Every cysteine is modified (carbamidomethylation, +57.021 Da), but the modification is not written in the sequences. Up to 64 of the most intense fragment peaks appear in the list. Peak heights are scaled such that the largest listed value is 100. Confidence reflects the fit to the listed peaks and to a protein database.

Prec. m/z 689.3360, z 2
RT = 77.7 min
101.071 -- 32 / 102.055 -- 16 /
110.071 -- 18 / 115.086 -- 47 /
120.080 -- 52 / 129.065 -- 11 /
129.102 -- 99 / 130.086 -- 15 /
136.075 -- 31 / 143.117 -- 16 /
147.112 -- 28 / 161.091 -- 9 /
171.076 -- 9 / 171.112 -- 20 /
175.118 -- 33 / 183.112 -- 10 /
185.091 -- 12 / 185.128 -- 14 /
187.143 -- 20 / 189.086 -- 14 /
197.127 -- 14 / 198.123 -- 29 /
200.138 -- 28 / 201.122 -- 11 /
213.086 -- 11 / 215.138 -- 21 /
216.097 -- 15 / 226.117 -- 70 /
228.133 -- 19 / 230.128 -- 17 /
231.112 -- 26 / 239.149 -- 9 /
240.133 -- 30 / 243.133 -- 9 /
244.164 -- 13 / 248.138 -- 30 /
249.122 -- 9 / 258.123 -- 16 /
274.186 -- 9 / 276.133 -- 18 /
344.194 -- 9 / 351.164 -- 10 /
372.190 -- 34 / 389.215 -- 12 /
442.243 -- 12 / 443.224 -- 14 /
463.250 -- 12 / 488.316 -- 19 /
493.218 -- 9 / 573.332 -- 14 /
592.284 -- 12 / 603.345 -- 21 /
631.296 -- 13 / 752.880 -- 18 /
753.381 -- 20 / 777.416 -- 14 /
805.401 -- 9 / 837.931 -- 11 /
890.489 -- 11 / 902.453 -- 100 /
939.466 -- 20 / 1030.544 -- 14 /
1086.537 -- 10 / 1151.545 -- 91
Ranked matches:
* PQPDSFLVCASR picked at isotope +1 (likely)
What each peak is: [(101.071, "immonium Q"), (120.080, "immonium F"), (175.118, "y1"), (198.123, "a2"), (226.117, "b2"), (493.218, "y4"), (592.284, "y5"), (631.296, "y11-H2O++"), (939.466, "y8"), (1151.545, "y10")]
Probable second peptide in the scan: QFLAVASTSQKPSDDVLTR (3+), giving b2 276.133, b3 389.215, y4 488.316, y5 603.345, y7 805.401, y8 902.453, y9 1030.544

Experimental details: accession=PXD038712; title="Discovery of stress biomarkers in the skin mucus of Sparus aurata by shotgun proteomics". The sample originates from Sparus aurata. Sample details: material: skin mucus; treatment: hypoxia. Protease used: trypsin. Data acquired on Q Exactive.